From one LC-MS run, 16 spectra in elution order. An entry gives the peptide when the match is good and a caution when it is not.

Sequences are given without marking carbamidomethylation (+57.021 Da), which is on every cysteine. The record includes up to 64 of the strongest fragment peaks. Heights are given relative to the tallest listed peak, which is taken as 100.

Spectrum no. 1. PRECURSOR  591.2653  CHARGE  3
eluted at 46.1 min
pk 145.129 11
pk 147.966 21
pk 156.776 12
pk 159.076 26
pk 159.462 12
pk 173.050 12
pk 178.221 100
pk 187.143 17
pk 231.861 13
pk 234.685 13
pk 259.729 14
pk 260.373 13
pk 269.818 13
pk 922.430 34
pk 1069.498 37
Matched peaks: b_2 159.08, y_7 922.43, y_8 1069.50
Proposed peptide: SATADQEFSK(+114.04)EDMAK, 55%
Precursor neutral mass: 1770.774 Da

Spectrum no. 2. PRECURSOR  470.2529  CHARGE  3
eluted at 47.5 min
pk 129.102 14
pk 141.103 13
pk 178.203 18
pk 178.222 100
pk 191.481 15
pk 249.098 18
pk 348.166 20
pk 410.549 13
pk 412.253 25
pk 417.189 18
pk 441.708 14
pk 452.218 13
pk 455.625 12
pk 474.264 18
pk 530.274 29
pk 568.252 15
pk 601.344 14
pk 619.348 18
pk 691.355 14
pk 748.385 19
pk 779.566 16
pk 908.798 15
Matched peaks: y_1-H2O 129.10, b_2 249.10, b_3 348.17, b_4-H2O 417.19, b_5-H2O 530.27, y_4 619.35, y_5 748.39
Proposed peptide: (-17.03)-QHVSIIEK(+114.04)ETK, 85%
Elemental formula: C61H101N17O21; Precursor mass error: +0.8 ppm; Bond coverage: 4 of 10; Source protein: Lanosterol 14-alpha demethylase (CYP51A1, Q16850); Taxon: Homo sapiens; Precursor neutral mass: 1407.737 Da

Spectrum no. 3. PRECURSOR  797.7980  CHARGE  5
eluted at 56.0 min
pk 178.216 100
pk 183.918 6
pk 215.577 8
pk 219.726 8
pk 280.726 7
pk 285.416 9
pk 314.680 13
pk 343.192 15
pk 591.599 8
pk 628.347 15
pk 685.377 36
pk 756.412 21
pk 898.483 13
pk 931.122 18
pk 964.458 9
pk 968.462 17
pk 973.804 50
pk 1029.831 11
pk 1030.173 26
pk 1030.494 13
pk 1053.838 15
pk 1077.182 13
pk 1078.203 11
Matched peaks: y_5^2+ 314.68, y_6^2+ 343.19, y_5 628.35, y_6 685.38, y_7 756.41, y_9 898.48, b_29^3+ 973.80, b_31^3+ 1029.83, b_31^3+ isotope 1030.17, b_33^3+ 1077.18
Proposed peptide: KAEAAAAAMATPARPGEAEDAAERPLQDEPAAAAGPGK(+114.04)GR, 60%
Precursor neutral mass: 3983.954 Da

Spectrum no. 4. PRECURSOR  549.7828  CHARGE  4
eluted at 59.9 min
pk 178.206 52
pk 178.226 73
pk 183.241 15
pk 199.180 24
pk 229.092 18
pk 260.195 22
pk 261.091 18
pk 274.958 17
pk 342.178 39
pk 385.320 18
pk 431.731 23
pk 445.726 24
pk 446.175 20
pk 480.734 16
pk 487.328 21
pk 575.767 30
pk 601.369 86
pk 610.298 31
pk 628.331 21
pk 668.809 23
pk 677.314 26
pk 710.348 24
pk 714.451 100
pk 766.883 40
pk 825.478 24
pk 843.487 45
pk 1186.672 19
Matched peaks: internal-NN 229.09, y_2 260.20, internal-ME 261.09, internal-INN 342.18, b_7-H2O^2+ 445.73, y_4 487.33, b_9-H2O^2+ 575.77, y_5 601.37, b_11-NH3^2+ 668.81, b_11^2+ 677.31, y_6 714.45, y_7-H2O 825.48, y_7 843.49
Proposed peptide: EASHK(+114.04)QIMENAEINNIIK, 90%
Elemental formula: C92H154N28O32S; Precursor mass error: +0.7 ppm; Bond coverage: 5 of 17; Precursor neutral mass: 2195.102 Da

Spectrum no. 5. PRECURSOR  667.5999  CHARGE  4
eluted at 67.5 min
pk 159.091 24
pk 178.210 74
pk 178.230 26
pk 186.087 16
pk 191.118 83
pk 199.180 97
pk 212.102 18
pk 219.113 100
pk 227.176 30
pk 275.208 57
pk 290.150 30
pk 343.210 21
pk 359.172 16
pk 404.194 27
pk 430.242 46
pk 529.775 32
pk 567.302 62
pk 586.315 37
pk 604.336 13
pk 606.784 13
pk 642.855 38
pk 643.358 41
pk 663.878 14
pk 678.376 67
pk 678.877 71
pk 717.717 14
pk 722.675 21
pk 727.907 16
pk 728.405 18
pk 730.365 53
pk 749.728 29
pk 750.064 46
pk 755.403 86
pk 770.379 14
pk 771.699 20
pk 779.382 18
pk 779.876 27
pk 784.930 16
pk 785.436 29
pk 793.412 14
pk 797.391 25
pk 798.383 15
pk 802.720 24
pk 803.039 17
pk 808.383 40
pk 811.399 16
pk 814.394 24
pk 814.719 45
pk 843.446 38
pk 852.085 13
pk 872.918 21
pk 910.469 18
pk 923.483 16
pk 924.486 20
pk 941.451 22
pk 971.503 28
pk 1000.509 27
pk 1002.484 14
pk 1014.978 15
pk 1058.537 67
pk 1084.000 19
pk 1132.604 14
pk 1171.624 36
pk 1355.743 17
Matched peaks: internal-AN 186.09, a_2 191.12, internal-LL-CO 199.18, internal-NP 212.10, b_2 219.11, internal-LL 227.18, b_3 290.15, y_3 343.21, b_4 404.19, y_4 430.24, y_9^2+ 529.78, y_5 567.30, y_10^2+ 586.32, y_15^3+ 604.34, y_11^2+ 642.86, y_11^2+ isotope 643.36, y_12^2+ 678.38, y_12^2+ isotope 678.88, y_13^2+ 727.91, y_13^2+ isotope 728.41, y_6 730.37, y_19^3+ 755.40, y_14^2+ 784.93, y_14^2+ isotope 785.44, y_20^3+ 793.41, y_7 843.45, y_8 971.50, y_9 1058.54, y_19^2+ 1132.60, y_10 1171.62, y_12 1355.74
Proposed peptide: FAANPNQNK(+114.04)NVALLSQLYHSPAR, 99%
Elemental formula: C117H183N37O35; Precursor mass error: +1.0 ppm; Bond coverage: 16 of 22; Source protein: ELAV-like protein 1 (ELAVL1, Q15717); Taxon: Homo sapiens; Precursor neutral mass: 2666.370 Da

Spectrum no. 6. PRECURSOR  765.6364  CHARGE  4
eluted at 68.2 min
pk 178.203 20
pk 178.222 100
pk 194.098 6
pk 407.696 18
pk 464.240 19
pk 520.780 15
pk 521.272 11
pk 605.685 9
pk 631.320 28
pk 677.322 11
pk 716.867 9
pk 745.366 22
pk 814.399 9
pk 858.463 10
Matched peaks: b_7^2+ 407.70, b_8^2+ 464.24, b_9^2+ 520.78, y_5 631.32, b_6 677.32, y_6 745.37, b_7 814.40, y_7 858.46
Proposed peptide: KQDGFTHILLSTK(+114.04)SSENNSLNPEVMR, 90%
Elemental formula: C129H211N39O45S; Precursor mass error: +0.8 ppm; Bond coverage: 7 of 25; Source protein: Chromodomain Y-like protein (CDYL, Q9Y232); Taxon: Homo sapiens; Precursor neutral mass: 3058.516 Da

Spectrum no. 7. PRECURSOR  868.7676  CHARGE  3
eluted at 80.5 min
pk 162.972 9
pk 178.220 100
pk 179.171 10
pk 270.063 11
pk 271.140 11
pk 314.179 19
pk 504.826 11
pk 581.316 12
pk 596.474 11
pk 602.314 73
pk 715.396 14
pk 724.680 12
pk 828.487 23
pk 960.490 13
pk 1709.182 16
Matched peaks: b_2 314.18, y_6 602.31, y_7 715.40, y_8 828.49, b_8 960.49
Proposed peptide: AK(+114.04)PYEGSILEADCDILIPAASEK, 60%
Precursor neutral mass: 2603.281 Da

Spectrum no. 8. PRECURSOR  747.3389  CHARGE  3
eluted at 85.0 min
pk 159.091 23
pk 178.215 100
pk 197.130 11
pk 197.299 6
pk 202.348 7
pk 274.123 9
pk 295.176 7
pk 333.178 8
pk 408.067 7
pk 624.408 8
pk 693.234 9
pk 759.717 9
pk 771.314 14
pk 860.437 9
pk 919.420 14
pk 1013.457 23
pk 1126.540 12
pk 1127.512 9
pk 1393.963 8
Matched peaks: imm(W) 159.09, b_2 274.12, y_3 333.18, y_6 771.31, y_14^2+ 919.42, y_7 1013.46, y_8 1126.54
Proposed peptide: WSEPNEEELIK(+114.04)FMCGEK, 90%
Elemental formula: C97H146N24O33S2; Precursor mass error: +1.0 ppm; Bond coverage: 6 of 16; Source protein: Flap endonuclease 1 (FEN1, P39748); Taxon: Homo sapiens; Precursor neutral mass: 2238.995 Da

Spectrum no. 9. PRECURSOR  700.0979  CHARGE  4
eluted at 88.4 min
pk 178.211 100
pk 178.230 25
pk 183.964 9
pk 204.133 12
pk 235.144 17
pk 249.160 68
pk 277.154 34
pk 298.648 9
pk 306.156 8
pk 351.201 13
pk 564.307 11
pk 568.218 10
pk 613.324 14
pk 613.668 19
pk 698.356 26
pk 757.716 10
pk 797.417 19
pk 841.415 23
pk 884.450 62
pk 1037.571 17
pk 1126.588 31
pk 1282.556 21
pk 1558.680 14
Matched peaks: y_2 204.13, a_2 249.16, b_2 277.15, y_3 351.20, y_6 698.36, y_7 797.42, y_8 884.45, b_10 1126.59
Proposed peptide: IYVASVHQDLSDDDIK(+114.04)SVFEAFGK, 90%
Elemental formula: C125H189N31O42; Precursor mass error: +0.7 ppm; Bond coverage: 7 of 23; Source protein: Poly(U)-binding-splicing factor PUF60 (PUF60, Q9UHX1); Taxon: Homo sapiens; Precursor neutral mass: 2796.362 Da

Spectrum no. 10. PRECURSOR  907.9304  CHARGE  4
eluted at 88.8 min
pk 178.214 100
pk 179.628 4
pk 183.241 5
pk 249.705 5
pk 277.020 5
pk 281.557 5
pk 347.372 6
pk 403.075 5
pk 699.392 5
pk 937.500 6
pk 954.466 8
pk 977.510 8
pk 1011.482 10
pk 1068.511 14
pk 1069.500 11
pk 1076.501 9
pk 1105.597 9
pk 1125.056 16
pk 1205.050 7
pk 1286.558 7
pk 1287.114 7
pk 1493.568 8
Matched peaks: y_8 977.51, y_17^2+ 1011.48, y_18^2+ 1068.51, y_9 1105.60, y_19^2+ 1125.06, y_20^2+ 1205.05
Proposed peptide: EDIQK(+114.04)ETVYCLNDDDETEVLKEDIIQGFR, 60%
Precursor neutral mass: 3627.692 Da

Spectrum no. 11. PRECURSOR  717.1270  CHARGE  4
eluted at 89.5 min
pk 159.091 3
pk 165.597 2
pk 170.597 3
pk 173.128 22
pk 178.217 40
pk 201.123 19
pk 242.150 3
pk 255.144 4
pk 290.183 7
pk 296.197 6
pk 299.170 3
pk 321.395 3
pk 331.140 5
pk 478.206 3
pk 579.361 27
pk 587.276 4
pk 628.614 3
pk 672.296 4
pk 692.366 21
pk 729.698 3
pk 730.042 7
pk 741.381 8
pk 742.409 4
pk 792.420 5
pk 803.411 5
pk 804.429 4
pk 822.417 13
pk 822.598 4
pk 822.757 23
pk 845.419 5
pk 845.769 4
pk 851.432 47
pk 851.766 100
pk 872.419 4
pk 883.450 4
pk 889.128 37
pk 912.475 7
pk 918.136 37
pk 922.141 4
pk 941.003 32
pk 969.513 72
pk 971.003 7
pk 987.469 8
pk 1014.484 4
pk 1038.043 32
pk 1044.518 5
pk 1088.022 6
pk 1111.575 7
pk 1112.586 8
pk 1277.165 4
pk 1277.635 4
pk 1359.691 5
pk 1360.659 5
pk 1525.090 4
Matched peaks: imm(W) 159.09, a_2 173.13, b_2 201.12, y_2-NH3 255.14, y_5^2+ 290.18, b_3-H2O 296.20, internal-SGW 331.14, internal-SGWF 478.21, y_5 579.36, y_19^3+ 741.38, y_13^2+ 792.42, y_20^3+ 803.41, y_21^3+ 822.42, y_21^3+ isotope 822.76, y_22^3+ 851.43, y_22^3+ isotope 851.77, y_23^3+ 889.13, y_24^3+ 918.14, y_16^2+ 941.00, y_17^2+ 969.51, y_18^2+ 1038.04, y_19^2+ 1111.58
Proposed peptide: LSISGWFHGPSLTRPPNYFEPPIPR, 99%
Elemental formula: C136H197N35O34; Precursor mass error: +0.9 ppm; Bond coverage: 11 of 24; Source protein: Prolyl 3-hydroxylase OGFOD1 (OGFOD1, Q8N543); Taxon: Homo sapiens; Precursor neutral mass: 2864.479 Da

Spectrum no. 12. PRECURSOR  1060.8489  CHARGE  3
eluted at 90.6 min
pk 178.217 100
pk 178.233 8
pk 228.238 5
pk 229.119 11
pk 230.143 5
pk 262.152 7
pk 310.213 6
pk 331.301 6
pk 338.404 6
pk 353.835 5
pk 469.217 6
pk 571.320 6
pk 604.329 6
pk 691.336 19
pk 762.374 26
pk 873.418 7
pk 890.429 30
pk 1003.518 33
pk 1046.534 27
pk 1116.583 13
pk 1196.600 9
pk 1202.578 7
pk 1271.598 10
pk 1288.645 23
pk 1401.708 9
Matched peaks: internal-DI 229.12, y_2 262.15, y_6 691.34, y_7 762.37, y_8-NH3 873.42, y_8 890.43, y_9 1003.52, y_10 1116.58, y_12-NH3 1271.60, y_12 1288.65, y_13 1401.71
Proposed peptide: TLFK(+114.04)LASETEDNDNSLGDILQASDNLSR, 90%
Elemental formula: C132H214N38O53; Precursor mass error: +1.0 ppm; Bond coverage: 8 of 27; Source protein: ADP-ribosylation factor-binding protein GGA3 (GGA3, Q9NZ52); Taxon: Homo sapiens; Precursor neutral mass: 3179.525 Da

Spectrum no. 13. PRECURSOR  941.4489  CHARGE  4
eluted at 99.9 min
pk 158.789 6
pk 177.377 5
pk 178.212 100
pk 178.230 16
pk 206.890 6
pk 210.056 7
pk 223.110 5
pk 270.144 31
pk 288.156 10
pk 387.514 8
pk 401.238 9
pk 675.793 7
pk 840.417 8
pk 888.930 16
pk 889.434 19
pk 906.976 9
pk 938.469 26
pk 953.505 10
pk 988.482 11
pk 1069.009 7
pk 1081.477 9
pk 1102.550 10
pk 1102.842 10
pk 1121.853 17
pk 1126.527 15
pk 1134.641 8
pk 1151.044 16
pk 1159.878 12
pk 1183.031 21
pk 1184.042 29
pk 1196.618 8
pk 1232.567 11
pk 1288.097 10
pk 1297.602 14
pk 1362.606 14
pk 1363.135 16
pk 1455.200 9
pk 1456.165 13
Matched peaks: b_3-H2O 270.14, b_3 288.16, b_4 401.24, y_13^2+ 888.93, y_13^2+ isotope 889.43, y_14^2+ 938.47, y_18-CH4SO^2+ 1151.04, y_18^2+ 1183.03, y_19^2+ 1232.57, y_20-NH3^2+ 1288.10
Proposed peptide: STVIGPGELWMQVDDCVVAQNM(+15.99)HELFLEK(+114.04)MR, 30%; alternatively STVIGPGELWMQVDDCVVAQNMHELFLEK(+114.04)M(+15.99)R, 25%
These differ only in where the modification sits.
Precursor neutral mass: 3761.766 Da

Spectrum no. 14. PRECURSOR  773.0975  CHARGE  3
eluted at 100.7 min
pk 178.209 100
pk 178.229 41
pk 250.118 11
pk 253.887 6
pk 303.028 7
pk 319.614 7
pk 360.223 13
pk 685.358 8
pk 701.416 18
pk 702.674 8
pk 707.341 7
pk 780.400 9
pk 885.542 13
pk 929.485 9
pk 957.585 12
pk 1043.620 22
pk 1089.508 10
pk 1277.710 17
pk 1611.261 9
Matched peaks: y_4 360.22, b_7 685.36, y_7 701.42, y_9 885.54, y_11 1043.62, y_13 1277.71
Proposed peptide: LGLQASDIK(+114.04)SFSALAELVAAAK, 90%
Elemental formula: C103H173N27O33; Precursor mass error: +0.8 ppm; Bond coverage: 6 of 21; Source protein: Conserved oligomeric Golgi complex subunit 2 (COG2, Q14746); Taxon: Homo sapiens; Precursor neutral mass: 2316.271 Da

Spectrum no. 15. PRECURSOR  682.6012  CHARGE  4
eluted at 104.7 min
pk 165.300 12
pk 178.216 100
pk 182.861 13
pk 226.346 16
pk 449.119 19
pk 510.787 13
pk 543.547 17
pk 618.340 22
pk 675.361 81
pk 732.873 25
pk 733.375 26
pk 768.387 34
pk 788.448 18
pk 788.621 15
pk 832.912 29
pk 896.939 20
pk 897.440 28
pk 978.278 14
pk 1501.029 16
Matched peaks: y_5 618.34, y_6 675.36, b_14^2+ 732.87, b_14^2+ isotope 733.38, b_15^2+ 768.39, y_7 788.45, b_16^2+ 832.91, b_17^2+ 896.94, b_17^2+ isotope 897.44
Proposed peptide: AVFWHSSTHVLGAAAEQFLGAVLCR, 90%
Elemental formula: C124H187N35O33S; Precursor mass error: +0.2 ppm; Bond coverage: 7 of 24; Source protein: Threonine--tRNA ligase, mitochondrial (TARS2, Q9BW92); Taxon: Homo sapiens; Precursor neutral mass: 2726.376 Da

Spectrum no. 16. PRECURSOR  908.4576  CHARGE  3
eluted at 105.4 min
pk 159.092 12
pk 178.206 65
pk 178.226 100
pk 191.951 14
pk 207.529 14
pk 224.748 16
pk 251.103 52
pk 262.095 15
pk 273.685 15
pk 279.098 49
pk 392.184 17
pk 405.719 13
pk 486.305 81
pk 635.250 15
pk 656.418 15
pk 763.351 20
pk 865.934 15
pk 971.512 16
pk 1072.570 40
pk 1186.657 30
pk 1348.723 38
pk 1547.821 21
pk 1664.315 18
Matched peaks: imm(W) 159.09, a_2 251.10, b_2 279.10, b_3 392.18, y_3 486.31, y_5 656.42, b_6 763.35, y_8 971.51, y_9 1072.57, y_11 1348.72, y_13 1547.82
Proposed peptide: DYLEELWVQAQYITDAEGLPK(+114.04)K, 85%
Elemental formula: C124H187N29O40; Precursor mass error: +0.7 ppm; Bond coverage: 9 of 21; Source protein: E3 ubiquitin-protein ligase RNF213 (RNF213, Q63HN8); Taxon: Homo sapiens; Precursor neutral mass: 2722.351 Da

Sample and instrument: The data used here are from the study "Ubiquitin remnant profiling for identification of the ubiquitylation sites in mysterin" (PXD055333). The sample material stems from Homo sapiens. The sample: strain: HEK293T; material: cells; genotype: mysterin RING finger and RZ finger mutant (H4014N/H4509A) overexpression; extract: K-ε-GG ubiquitin remnant peptide enrichment. Digestion was done with trypsin. The mass spectrometer used was Orbitrap Fusion Lumos, with HCD as the fragmentation method.